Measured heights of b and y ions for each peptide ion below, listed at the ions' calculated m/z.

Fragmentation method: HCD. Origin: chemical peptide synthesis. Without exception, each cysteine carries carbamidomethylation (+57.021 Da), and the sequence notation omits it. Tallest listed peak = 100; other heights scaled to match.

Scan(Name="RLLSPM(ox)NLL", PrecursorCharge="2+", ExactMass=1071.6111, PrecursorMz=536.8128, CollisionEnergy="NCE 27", msms={132.102: (6.0, "y1+"), 245.186: (9.0, "y2+"), 270.192: (4.0, "b2+"), 284.184: (6.0, "b5++"), 357.702: (28.0, "b6++"), 359.229: (2.0, "y3+"), 383.277: (20.0, "b3+"), 414.723: (40.0, "b7++"), 470.309: (41.0, "b4+"), 471.266: (38.0, "b8++"), 603.317: (7.0, "y5+"), 690.349: (3.0, "y6+"), 714.397: (40.0, "b6+"), 828.440: (100.0, "b7+"), 941.524: (13.0, "b8+")})

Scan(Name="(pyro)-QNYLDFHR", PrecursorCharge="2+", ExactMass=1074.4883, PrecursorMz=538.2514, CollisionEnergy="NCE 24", msms={175.119: (21.0, "y1+"), 226.082: (4.0, "b2+"), 287.640: (2.0, "y4++"), 312.178: (29.0, "y2+"), 344.182: (13.0, "y5++"), 389.146: (60.0, "b3+"), 425.714: (24.0, "y6++"), 459.246: (50.0, "y3+"), 482.735: (3.0, "y7++"), 502.230: (17.0, "b4+"), 574.273: (100.0, "y4+"), 617.257: (17.0, "b5+"), 687.357: (28.0, "y5+"), 850.421: (3.0, "y6+"), 901.384: (7.0, "b7+")})

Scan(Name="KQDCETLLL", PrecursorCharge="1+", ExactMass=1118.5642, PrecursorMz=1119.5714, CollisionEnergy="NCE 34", msms={245.186: (6.0, "y2+"), 257.161: (27.0, "b2+"), 372.188: (54.0, "b3+"), 532.218: (21.0, "b4+"), 661.261: (54.0, "b5+"), 748.391: (2.0, "y6+"), 762.309: (54.0, "b6+"), 875.393: (100.0, "b7+"), 988.477: (69.0, "b8+")})

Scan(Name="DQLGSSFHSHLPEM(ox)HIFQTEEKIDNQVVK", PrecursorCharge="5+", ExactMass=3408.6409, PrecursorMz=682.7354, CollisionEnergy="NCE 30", msms={147.113: (15.0, "y1+"), 173.128: (1.0, "y3++"), 244.093: (100.0, "b2+"), 246.181: (14.0, "y2+"), 357.177: (6.0, "b3+"), 472.282: (8.0, "y8++"), 536.803: (7.0, "y9++"), 587.351: (9.0, "y5+"), 601.325: (2.0, "y10++"), 609.992: (2.0, "y15+++"), 651.849: (7.0, "y11++"), 659.003: (8.0, "y16+++"), 702.378: (18.0, "y6+"), 715.878: (2.0, "y12++"), 734.368: (27.0, "y18+++"), 789.412: (23.0, "y13++"), 815.462: (20.0, "y7+"), 845.954: (10.0, "y14++"), 846.760: (2.0, "y21+++"), 892.446: (6.0, "y22+++"), 914.484: (8.0, "y15++"), 941.773: (6.0, "b24+++"), 943.557: (7.0, "y8+"), 1072.600: (5.0, "y9+"), 1101.049: (8.0, "y18++"), 1201.642: (2.0, "y10+"), 1302.690: (2.0, "y11+")})

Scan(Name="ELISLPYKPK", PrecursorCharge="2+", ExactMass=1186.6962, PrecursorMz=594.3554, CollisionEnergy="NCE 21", msms={147.113: (1.0, "y1+"), 243.134: (56.0, "b2+"), 244.166: (19.0, "y2+"), 316.692: (2.0, "y5++"), 356.218: (21.0, "b3+"), 372.261: (3.0, "y3+"), 373.234: (1.0, "y6++"), 416.750: (4.0, "y7++"), 443.250: (15.0, "b4+"), 473.292: (44.0, "y8++"), 521.303: (1.0, "b9++"), 529.834: (10.0, "y9++"), 535.324: (2.0, "y4+"), 556.334: (11.0, "b5+"), 632.377: (100.0, "y5+"), 745.461: (12.0, "y6+"), 832.493: (43.0, "y7+"), 944.545: (2.0, "b8+"), 945.577: (20.0, "y8+")})

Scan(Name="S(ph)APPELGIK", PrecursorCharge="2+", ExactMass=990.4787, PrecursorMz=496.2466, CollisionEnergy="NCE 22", msms={147.113: (1.0, "y1+"), 239.043: (2.0, "b2+"), 336.096: (1.0, "b3+"), 377.229: (100.0, "y7++"), 656.398: (22.0, "y6+"), 753.451: (19.0, "y7+")})

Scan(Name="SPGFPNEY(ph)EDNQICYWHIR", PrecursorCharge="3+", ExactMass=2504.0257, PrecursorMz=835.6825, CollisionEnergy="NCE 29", msms={175.119: (7.0, "y1+"), 185.092: (7.0, "b2+"), 242.114: (32.0, "b3+"), 288.203: (15.0, "y2+"), 389.182: (28.0, "b4+"), 425.262: (18.0, "y3+"), 467.721: (14.0, "y6++"), 611.341: (21.0, "y4+"), 729.320: (6.0, "b7+"), 774.405: (22.0, "y5+"), 934.435: (74.0, "y6+"), 1010.406: (6.0, "y14++"), 1047.519: (28.0, "y7+"), 1058.933: (100.0, "y15++"), 1132.467: (5.0, "y16++"), 1160.978: (14.0, "y17++"), 1216.419: (8.0, "b10+")})

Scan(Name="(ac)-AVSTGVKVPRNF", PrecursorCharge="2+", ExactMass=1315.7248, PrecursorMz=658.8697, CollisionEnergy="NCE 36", msms={166.086: (1.0, "y1+"), 213.123: (55.0, "b2+"), 280.129: (2.0, "y2+"), 300.155: (20.0, "b3+"), 380.727: (7.0, "y6++"), 401.203: (2.0, "b4+"), 430.261: (2.0, "y7++"), 436.230: (4.0, "y3+"), 458.225: (10.0, "b5+"), 458.772: (10.0, "y8++"), 509.296: (20.0, "y9++"), 519.309: (3.0, "b10++"), 533.283: (100.0, "y4+"), 552.812: (31.0, "y10++"), 557.293: (5.0, "b6+"), 576.330: (2.0, "b11++"), 602.346: (14.0, "y11++"), 632.352: (54.0, "y5+"), 760.446: (72.0, "y6+"), 784.456: (9.0, "b8+"), 859.515: (19.0, "y7+"), 881.509: (1.0, "b9+"), 916.536: (62.0, "y8+"), 1017.584: (33.0, "y9+"), 1104.616: (49.0, "y10+"), 1203.684: (2.0, "y11+")})